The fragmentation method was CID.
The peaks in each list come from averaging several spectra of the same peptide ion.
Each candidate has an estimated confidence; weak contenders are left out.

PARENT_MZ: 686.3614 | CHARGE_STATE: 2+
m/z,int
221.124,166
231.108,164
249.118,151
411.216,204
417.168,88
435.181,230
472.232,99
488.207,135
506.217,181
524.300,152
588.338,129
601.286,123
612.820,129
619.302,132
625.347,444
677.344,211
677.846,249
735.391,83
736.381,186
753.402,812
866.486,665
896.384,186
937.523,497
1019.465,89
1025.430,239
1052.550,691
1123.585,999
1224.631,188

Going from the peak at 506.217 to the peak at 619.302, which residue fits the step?
The two peaks differ by 113.085; this matches leucine or isoleucine (L/I), residue mass 113.084.

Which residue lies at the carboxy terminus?
Lysine (K)

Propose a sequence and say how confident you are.
- FTADALQTLTYK (confident, 99%)

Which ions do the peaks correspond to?
y10+ 1123.585; y6+ 753.402; y9+ 1052.550; y7+ 866.486; y8+ 937.523; y5+ 625.347; parent-NH3++ 677.846; b4+ 435.181; parent-H2O++ 677.344; y3+ 411.216; y11+ 1224.631; y6-NH3+ 736.381; b5+ 506.217; a2+ 221.124; b2-H2O+ 231.108; y4+ 524.300; b2+ 249.118; b5-H2O+ 488.207; b6+ 619.302; y11++ 612.820; b6-H2O+ 601.286; b4-H2O+ 417.168; y6-H2O+ 735.391

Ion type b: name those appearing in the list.
b2, b4, b5 and b6.

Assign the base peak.
m/z 1123.585 is labelled y10+, which refers to the last 10 residues (ADALQTLTYK), charge 1+.